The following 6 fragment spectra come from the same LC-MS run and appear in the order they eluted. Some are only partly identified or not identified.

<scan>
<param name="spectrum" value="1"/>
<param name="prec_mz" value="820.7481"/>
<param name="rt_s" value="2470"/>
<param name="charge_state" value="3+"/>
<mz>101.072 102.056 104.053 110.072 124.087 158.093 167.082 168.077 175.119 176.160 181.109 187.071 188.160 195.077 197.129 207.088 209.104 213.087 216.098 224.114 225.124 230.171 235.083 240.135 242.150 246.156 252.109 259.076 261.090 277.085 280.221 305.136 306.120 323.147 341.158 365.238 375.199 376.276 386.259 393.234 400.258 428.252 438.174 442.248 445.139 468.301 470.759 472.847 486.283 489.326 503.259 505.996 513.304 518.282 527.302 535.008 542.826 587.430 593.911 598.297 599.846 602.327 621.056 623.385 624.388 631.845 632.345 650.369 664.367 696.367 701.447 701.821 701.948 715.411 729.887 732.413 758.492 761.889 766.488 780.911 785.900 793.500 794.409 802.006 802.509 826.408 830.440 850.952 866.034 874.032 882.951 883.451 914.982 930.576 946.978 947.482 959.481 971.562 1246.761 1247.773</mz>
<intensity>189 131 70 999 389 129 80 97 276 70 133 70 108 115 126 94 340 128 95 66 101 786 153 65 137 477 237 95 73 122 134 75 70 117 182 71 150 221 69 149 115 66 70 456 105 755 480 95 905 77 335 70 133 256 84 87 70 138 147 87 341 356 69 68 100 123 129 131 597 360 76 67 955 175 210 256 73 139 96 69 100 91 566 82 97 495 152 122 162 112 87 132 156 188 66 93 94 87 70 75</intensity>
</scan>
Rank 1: [TMT6plex]-K[TMT6plex]M[Oxidation]EGDLNEMEIQLNHAN, 85% or other, 15%
Order not fixed by the main ion series: M2-D5, L6-N7, L13-N14, H15-N17
Marked peaks: {"341.158": "y3 +HAN", "587.430": "b1 +[TMT6plex]-K[TMT6plex]", "518.282": "b5++", "631.845": "b7++ +LN", "696.367": "b8++ +E", "761.889": "b9++ +M", "826.408": "b10++ +E", "882.951": "b11++ +I", "946.978": "b12++ +Q", "187.071": "y2-NH3", "323.147": "y3-H2O", "438.174": "y4-NH3", "971.562": "b5-CH4SO", "101.072": "imm. Q", "102.056": "imm. E", "104.053": "imm. M", "110.072": "imm. H", "230.171": "intact tag", "632.345": "b7++ isotope", "883.451": "b11++ isotope", "947.482": "b12++ isotope"}

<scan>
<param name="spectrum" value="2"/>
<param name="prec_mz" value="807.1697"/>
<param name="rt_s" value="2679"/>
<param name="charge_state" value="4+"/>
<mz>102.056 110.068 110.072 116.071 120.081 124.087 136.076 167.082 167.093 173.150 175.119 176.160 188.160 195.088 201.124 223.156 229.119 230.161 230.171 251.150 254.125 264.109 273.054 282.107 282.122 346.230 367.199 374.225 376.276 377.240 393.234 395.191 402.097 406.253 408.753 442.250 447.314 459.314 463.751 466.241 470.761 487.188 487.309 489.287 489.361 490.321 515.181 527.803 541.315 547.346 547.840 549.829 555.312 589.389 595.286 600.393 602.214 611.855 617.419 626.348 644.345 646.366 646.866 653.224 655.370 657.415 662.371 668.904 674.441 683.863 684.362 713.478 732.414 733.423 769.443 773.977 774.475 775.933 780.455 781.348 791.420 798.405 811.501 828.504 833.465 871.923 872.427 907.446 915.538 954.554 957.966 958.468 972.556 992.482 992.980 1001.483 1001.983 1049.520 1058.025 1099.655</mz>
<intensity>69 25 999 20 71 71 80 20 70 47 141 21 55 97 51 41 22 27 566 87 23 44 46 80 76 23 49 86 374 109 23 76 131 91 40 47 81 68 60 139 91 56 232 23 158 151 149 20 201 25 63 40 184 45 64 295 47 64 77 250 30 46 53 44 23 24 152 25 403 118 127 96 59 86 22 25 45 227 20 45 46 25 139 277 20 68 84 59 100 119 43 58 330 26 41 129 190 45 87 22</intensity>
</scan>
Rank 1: [TMT6plex]-GSIILDSGHLSTASSSDDLK[TMT6plex]GEEGSFR picked at isotope +2, 99%
Order not fixed by the main ion series: G1-S2, S14-D17, L19-K20, G21-E22, G24-F26
Marked peaks: {"175.119": "y1 +R", "466.241": "y4 +GSF", "595.286": "y5 +E", "781.348": "y7 +GE", "626.348": "y9++ +LK[TMT6plex]", "683.863": "y10++ +D", "871.923": "y14++", "907.446": "y15++ +A", "957.966": "y16++ +T", "1001.483": "y17++ +S", "1058.025": "y18++ +L", "374.225": "b2 +[TMT6plex]-GS", "487.309": "b3 +I", "600.393": "b4 +I", "713.478": "b5 +L", "828.504": "b6 +D", "915.538": "b7 +S", "972.556": "b8 +G", "555.312": "b9++ +H", "611.855": "b10++ +L", "655.370": "b11++ +S", "992.482": "y17-H2O++", "1049.520": "y18-NH3++", "954.554": "b8-H2O", "646.366": "b11-H2O++", "732.414": "b13-H2O++", "346.230": "a2", "459.314": "a3", "167.093": "int(GH-CO)", "195.088": "int(GH)", "201.124": "int(SI)", "223.156": "int(HL-CO)", "229.119": "int(LD)", "251.150": "int(HL)", "264.109": "int(SGH-H2O)", "282.122": "int(SGH)", "657.415": "int(LK[TMT6plex]GE)", "102.056": "imm. E", "110.072": "imm. H", "120.081": "imm. F", "230.171": "intact tag", "646.866": "b11-H2O++ isotope", "684.362": "y10++ isotope", "872.427": "y14++ isotope", "958.468": "y16++ isotope", "992.980": "y17-H2O++ isotope", "1001.983": "y17++ isotope"}

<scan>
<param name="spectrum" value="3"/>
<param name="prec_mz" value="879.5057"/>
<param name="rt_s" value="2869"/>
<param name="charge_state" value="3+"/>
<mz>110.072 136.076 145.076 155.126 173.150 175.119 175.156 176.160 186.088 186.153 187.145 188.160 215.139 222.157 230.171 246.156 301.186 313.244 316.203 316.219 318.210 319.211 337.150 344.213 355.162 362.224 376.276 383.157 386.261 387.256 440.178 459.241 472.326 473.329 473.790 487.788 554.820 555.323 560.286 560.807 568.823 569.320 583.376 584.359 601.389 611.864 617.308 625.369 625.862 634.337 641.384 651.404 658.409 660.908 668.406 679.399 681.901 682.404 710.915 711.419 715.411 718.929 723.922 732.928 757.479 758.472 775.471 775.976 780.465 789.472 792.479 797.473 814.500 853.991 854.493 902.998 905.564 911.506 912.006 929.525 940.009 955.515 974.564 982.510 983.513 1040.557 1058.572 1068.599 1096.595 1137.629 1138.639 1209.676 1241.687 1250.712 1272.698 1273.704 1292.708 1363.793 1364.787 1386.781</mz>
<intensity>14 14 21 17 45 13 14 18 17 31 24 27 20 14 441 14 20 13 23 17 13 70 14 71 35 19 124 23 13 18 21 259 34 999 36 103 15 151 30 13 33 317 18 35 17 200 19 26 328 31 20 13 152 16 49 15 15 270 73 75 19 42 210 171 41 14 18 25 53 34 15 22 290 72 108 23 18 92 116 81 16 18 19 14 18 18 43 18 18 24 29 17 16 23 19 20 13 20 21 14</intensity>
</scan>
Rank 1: [TMT6plex]-NDTGK[TMT6plex]YILTIEN[Deamidated]GVGQPK[TMT6plex] picked at isotope +1, 90%
Order not fixed by the main ion series: none
Marked peaks: {"376.276": "y1 +K[TMT6plex]", "473.329": "y2 +P", "601.389": "y3 +Q", "658.409": "y4 +G", "757.479": "y5 +V", "814.500": "y6 +G", "929.525": "y7 +N[Deamidated]", "1058.572": "y8 +E", "1272.698": "y10 +TI", "344.213": "b1 +[TMT6plex]-N", "459.241": "b2 +D", "560.286": "b3 +T", "617.308": "b4 +G", "974.564": "b5 +K[TMT6plex]", "487.788": "b5++", "1137.629": "b6 +Y", "569.320": "b6++", "1250.712": "b7 +I", "625.862": "b7++", "1363.793": "b8 +L", "682.404": "b8++", "732.928": "b9++ +T", "789.472": "b10++ +I", "853.991": "b11++ +E", "911.506": "b12++ +N[Deamidated]", "940.009": "b13++ +G", "583.376": "y3-H2O", "584.359": "y3-NH3", "641.384": "y4-NH3", "797.473": "y6-NH3", "1040.557": "y8-H2O", "560.807": "b6-NH3++", "723.922": "b9-H2O++", "780.465": "b10-H2O++", "902.998": "b12-NH3++", "316.219": "a1", "186.088": "int(GQ)", "187.145": "int(LT-CO)", "215.139": "int(LT)", "679.399": "int(TGK[TMT6plex]Y)", "136.076": "imm. Y", "230.171": "intact tag", "854.493": "b11++ isotope", "912.006": "b12++ isotope", "1138.639": "b6 isotope", "1273.704": "y10 isotope", "1364.787": "b8 isotope"}

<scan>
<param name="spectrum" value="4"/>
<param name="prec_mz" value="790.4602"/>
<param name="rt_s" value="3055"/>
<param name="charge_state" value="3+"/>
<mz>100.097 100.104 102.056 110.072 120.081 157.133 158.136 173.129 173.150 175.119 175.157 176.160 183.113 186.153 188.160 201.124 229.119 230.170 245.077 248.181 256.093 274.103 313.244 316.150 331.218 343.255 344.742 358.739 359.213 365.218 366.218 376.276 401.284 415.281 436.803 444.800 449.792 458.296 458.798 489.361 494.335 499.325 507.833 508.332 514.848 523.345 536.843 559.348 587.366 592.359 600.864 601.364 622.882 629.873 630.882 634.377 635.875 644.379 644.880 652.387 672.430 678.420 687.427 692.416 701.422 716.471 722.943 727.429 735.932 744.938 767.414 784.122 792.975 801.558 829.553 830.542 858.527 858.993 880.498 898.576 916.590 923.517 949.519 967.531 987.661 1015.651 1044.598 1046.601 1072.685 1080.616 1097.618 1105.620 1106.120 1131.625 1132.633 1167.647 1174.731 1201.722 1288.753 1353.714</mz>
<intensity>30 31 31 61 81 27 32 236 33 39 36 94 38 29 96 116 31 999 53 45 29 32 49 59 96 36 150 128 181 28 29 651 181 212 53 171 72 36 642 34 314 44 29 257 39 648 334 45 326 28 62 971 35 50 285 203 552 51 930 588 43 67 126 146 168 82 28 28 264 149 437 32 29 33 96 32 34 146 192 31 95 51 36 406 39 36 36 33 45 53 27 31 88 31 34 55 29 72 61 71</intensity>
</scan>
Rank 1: [TMT6plex]-EK[TMT6plex]LSVGESISLDEFK[TMT6plex] picked at isotope +1, 99%
Order not fixed by the main ion series: none
Marked peaks: {"376.276": "y1 +K[TMT6plex]", "523.345": "y2 +F", "652.387": "y3 +E", "767.414": "y4 +D", "880.498": "y5 +L", "967.531": "y6 +S", "1080.616": "y7 +I", "1167.647": "y8 +S", "1353.714": "y10 +GE", "359.213": "b1 +[TMT6plex]-E", "716.471": "b2 +K[TMT6plex]", "358.739": "b2++", "829.553": "b3 +L", "415.281": "b3++", "916.590": "b4 +S", "458.798": "b4++", "1015.651": "b5 +V", "508.332": "b5++", "1072.685": "b6 +G", "536.843": "b6++", "1201.722": "b7 +E", "601.364": "b7++", "1288.753": "b8 +S", "644.880": "b8++", "701.422": "b9++ +I", "744.938": "b10++ +S", "858.993": "b12++ +LD", "923.517": "b13++ +E", "634.377": "y3-H2O", "949.519": "y6-H2O", "898.576": "b4-H2O", "449.792": "b4-H2O++", "499.325": "b5-H2O++", "592.359": "b7-H2O++", "635.875": "b8-H2O++", "692.416": "b9-H2O++", "735.932": "b10-H2O++", "331.218": "a1", "801.558": "a3", "987.661": "a5", "784.122": "parent-H2O+++", "173.129": "int(LS-CO)", "183.113": "int(LS-H2O)", "201.124": "int(LS)", "229.119": "int(LD)", "245.077": "int(DE)", "256.093": "int(GES-H2O)", "274.103": "int(GES)", "316.150": "int(SLD)", "102.056": "imm. E", "120.081": "imm. F", "230.170": "intact tag"}

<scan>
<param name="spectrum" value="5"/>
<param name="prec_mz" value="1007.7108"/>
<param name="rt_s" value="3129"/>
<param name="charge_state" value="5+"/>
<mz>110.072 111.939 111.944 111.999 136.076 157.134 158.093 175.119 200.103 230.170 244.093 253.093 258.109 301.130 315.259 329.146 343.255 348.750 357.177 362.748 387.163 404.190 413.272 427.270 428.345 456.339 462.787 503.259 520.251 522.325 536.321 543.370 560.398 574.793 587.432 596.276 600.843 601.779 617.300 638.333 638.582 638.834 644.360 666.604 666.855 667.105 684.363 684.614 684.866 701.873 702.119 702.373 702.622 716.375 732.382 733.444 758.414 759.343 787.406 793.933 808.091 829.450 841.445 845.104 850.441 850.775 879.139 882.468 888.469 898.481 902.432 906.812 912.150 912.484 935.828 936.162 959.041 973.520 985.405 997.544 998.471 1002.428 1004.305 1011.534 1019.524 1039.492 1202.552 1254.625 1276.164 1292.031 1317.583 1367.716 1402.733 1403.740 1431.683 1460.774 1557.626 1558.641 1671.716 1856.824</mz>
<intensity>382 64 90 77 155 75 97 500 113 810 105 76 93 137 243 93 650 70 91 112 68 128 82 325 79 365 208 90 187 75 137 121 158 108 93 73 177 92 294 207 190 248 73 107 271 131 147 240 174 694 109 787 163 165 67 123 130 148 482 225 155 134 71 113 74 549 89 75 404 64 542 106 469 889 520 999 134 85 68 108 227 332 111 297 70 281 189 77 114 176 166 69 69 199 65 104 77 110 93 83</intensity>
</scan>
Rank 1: [TMT6plex]-K[TMT6plex]HEAFESDLAAHQDRVEQIAAIAQELNELDYHDAVNVNDR picked at isotope +2, 50% or [TMT6plex]-K[TMT6plex]HEAFESDLAAHQDRVEQ[Deamidated]IAAIAQELNELDYHDAVNVNDR picked at isotope +1, 20% or [TMT6plex]-K[TMT6plex]HEAFESDLAAHQDRVEQIAAIAQELN[Deamidated]ELDYHDAVNVNDR picked at isotope +1, 15% or [TMT6plex]-K[TMT6plex]HEAFESDLAAHQDRVEQIAAIAQ[Deamidated]ELNELDYHDAVNVNDR picked at isotope +1, 5%
Marked peaks (first sequence): {"175.119": "y1 +R", "404.190": "y3 +ND", "503.259": "y4 +V", "617.300": "y5 +N", "716.375": "y6 +V", "787.406": "y7 +A", "902.432": "y8 +D", "1039.492": "y9 +H", "520.251": "y9++", "1202.552": "y10 +Y", "601.779": "y10++", "1317.583": "y11 +D", "587.432": "b1 +[TMT6plex]-K[TMT6plex]", "362.748": "b2++ +H", "427.270": "b3++ +E", "462.787": "b4++ +A", "536.321": "b5++ +F", "600.843": "b6++ +E", "644.360": "b7++ +S", "1402.733": "b8 +D", "701.873": "b8++", "758.414": "b9++ +L", "793.933": "b10++ +A", "829.450": "b11++ +A", "1019.524": "b14++ +HQD", "808.091": "b17+++ +RVE", "850.775": "b18+++ +Q", "888.469": "b19+++ +I", "1367.716": "b20++ +A", "912.150": "b20+++", "935.828": "b21+++ +A", "973.520": "b22+++ +I", "158.093": "y1-NH3", "387.163": "y3-NH3", "200.103": "int(AQ)", "244.093": "int(QD)", "253.093": "int(HD)", "258.109": "int(EQ)", "301.130": "int(YH)", "329.146": "int(AQE)", "357.177": "int(VEQ)", "110.072": "imm. H", "136.076": "imm. Y", "230.170": "intact tag", "702.373": "b8++ isotope", "912.484": "b20+++ isotope", "936.162": "b21+++ isotope", "1403.740": "b8 isotope"}

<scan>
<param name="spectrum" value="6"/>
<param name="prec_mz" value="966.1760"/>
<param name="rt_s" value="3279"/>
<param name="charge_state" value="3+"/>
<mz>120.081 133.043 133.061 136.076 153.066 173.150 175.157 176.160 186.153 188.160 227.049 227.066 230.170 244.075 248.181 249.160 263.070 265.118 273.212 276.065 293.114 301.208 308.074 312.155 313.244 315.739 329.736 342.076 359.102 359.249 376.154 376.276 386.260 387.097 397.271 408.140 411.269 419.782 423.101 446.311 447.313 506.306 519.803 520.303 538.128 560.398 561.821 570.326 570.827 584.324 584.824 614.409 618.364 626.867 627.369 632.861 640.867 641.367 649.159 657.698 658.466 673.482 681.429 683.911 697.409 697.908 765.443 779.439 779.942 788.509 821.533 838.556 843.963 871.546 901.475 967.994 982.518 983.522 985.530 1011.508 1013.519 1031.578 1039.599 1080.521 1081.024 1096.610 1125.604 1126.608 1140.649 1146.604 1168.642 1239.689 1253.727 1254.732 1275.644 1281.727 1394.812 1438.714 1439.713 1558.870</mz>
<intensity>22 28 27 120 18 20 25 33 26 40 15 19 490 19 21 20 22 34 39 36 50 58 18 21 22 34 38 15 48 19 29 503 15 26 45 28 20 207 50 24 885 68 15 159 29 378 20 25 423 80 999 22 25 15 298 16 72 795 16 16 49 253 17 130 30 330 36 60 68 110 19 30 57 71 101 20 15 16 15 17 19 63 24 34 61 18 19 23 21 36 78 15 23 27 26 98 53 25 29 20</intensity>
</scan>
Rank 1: [TMT6plex]-AK[TMT6plex]YW[Dioxidation]ELIYEDC[Carbamidomethyl]M[Oxidation]DLIAK[TMT6plex], 90%
Order not fixed by the main ion series: C11-M12
Marked peaks: {"376.276": "y1 +K[TMT6plex]", "447.313": "y2 +A", "560.398": "y3 +I", "673.482": "y4 +L", "788.509": "y5 +D", "301.208": "b1 +[TMT6plex]-A", "658.466": "b2 +K[TMT6plex]", "329.736": "b2++", "821.533": "b3 +Y", "411.269": "b3++", "1039.599": "b4 +W[Dioxidation]", "520.303": "b4++", "1168.642": "b5 +E", "584.824": "b5++", "1281.727": "b6 +L", "641.367": "b6++", "1394.812": "b7 +I", "697.908": "b7++", "779.439": "b8++ +Y", "843.963": "b9++ +E", "901.475": "b10++ +D", "359.249": "y1-NH3", "871.546": "y6-CH4SO", "1031.578": "y7-CH4SO", "1146.604": "y8-CH4SO", "1275.644": "y9-CH4SO", "1438.714": "y10-CH4SO", "273.212": "a1", "1140.649": "a5", "1253.727": "a6", "263.070": "int(M[Oxidation]D)", "265.118": "int(YE-CO)", "276.065": "int(DC[Carbamidomethyl])", "293.114": "int(YE)", "308.074": "int(C[Carbamidomethyl]M[Oxidation])", "376.154": "int(M[Oxidation]DL)", "408.140": "int(YED)", "423.101": "int(DC[Carbamidomethyl]M[Oxidation])", "538.128": "int(DC[Carbamidomethyl]M[Oxidation]D)", "133.043": "imm. C(cam)", "136.076": "imm. Y", "230.170": "intact tag", "779.942": "b8++ isotope", "1254.732": "a6 isotope", "1439.713": "y10-CH4SO isotope"}

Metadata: The sample was prepared from Mus musculus. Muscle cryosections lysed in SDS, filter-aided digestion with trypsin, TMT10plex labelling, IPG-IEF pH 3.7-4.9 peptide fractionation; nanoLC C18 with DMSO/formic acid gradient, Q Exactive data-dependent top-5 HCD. The sample: strain: C57BL/6 background; material: tibialis anterior muscle; health: mixed: healthy and Duchenne muscular dystrophy models; time: 16 weeks of age; multiplexed genotypes: wild type, mdx, mdx52 (3 mice each); fraction: IEF fraction 44. The digestion used trypsin. The spectra come from Q Exactive, and fragmentation was by HCD.